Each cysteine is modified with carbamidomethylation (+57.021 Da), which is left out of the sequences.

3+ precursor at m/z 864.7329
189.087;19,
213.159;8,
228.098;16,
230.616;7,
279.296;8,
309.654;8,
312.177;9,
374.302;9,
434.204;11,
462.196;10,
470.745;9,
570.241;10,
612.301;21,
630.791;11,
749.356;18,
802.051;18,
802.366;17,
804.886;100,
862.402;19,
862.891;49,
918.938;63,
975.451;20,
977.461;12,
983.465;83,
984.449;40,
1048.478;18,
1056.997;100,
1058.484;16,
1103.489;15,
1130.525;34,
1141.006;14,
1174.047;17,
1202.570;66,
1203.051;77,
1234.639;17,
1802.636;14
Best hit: STGSFFELDGRPFCELHYHHR, probability 0.99
Modified residues: only the fixed ones
Theoretical neutral mass: 2591.1764 Da
Share of listed intensity explained: 66%
Cleavages seen: 11 of 20
Taxon: Homo sapiens
Measured neutral mass: 2591.177 Da
Ions assigned: y(16) 2+ at 1056.997, y(12) 2+ at 804.886, y(15) 2+ at 983.465, y(19) 2+ at 1202.570, y(14) 2+ at 918.938, b(9) at 984.449, y(17) 2+ at 1130.525, y(4) at 612.301, b(2) at 189.087, y(13) 2+ at 862.402, y(16)-NH3 2+ at 1048.478, y(5) at 749.356, y(18) 2+ at 1174.047, b(3)-H2O at 228.098, b(19) 2+ at 1141.006, b(5)-H2O at 462.196, y(2) at 312.177

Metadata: The sample under study is from Homo sapiens. Conditions of this sample: material: peripheral blood mononuclear cell nuclear extract; treatment: none (nuclear proteome); extract: nuclear extract, FASP digest; method: label-free, SAX fractionation; fraction: SAX pH 5. Fragmentation used: HCD.